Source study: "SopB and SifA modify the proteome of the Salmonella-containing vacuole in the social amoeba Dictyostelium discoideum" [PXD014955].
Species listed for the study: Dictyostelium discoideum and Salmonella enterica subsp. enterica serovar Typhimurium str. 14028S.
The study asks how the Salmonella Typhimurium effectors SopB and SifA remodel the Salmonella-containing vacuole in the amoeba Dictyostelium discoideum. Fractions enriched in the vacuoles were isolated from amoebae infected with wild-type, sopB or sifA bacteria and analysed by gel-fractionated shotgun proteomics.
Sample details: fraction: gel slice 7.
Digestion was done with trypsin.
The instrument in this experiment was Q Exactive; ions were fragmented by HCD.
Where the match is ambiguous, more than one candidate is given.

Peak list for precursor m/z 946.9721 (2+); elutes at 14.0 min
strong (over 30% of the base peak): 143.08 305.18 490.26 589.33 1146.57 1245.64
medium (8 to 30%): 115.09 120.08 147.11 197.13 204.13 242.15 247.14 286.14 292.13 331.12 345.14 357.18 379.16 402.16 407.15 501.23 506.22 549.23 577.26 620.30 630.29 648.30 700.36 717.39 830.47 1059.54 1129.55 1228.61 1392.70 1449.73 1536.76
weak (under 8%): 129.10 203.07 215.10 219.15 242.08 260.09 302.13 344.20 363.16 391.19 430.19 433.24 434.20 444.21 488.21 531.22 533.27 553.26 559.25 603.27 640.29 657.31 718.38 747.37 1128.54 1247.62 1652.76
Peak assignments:
| m/z | ion |
|---|---|
| 147.11 | y1 +K |
| 204.13 | y2 +G |
| 305.18 | y3 +T |
| 433.24 | y4 +Q |
| 490.26 | y5 +G |
| 589.33 | y6 +V |
| 717.39 | y7 +Q |
| 830.47 | y8 +L |
| 1059.54 | y10 +ND |
| 1146.57 | y11 +S |
| 1245.64 | y12 +V |
| 1392.70 | y13 +F |
| 1449.73 | y14 +G |
| 1536.76 | y15 +S |
| 143.08 | b2 +AA |
| 242.15 | b3 +V |
| 357.18 | b4 +D |
| 444.21 | b5 +S |
| 501.23 | b6 +G |
| 648.30 | b7 +F |
| 747.37 | b8 +V |
| 129.10 | y1-H2O |
| 700.36 | y7-NH3 |
| 1129.55 | y11-NH3 |
| 1228.61 | y12-NH3 |
| 630.29 | b7-H2O |
| 115.09 | a2 |
| 620.30 | a7 |
| 203.07 | int DS |
| 215.10 | int VD |
| 219.15 | int FV-CO |
| 242.08 | int DSG-H2O |
| 247.14 | int FV |
| 260.09 | int DSG |
| 286.14 | int AVD |
| 292.13 | int SGF |
| 302.13 | int VDS |
| 391.19 | int SGFV |
| 407.15 | int DSGF |
| 430.19 | int SNDL |
| 120.08 | imm(F) |
Candidate peptides:
1. AAVDSGFVSNDLQVGQTGK (0.99)
PTMs: none
Calculated monoisotopic mass: 1891.9276 Da
Precursor mass error: +1.1 ppm
Cleavages seen: 16 of 18
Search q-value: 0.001
From protein: Electron transfer flavoprotein subunit alpha, mitochondrial (etfa, Q54FD7)
Protein's organism: Dictyostelium discoideum
Stretches of unproven order: N10-D11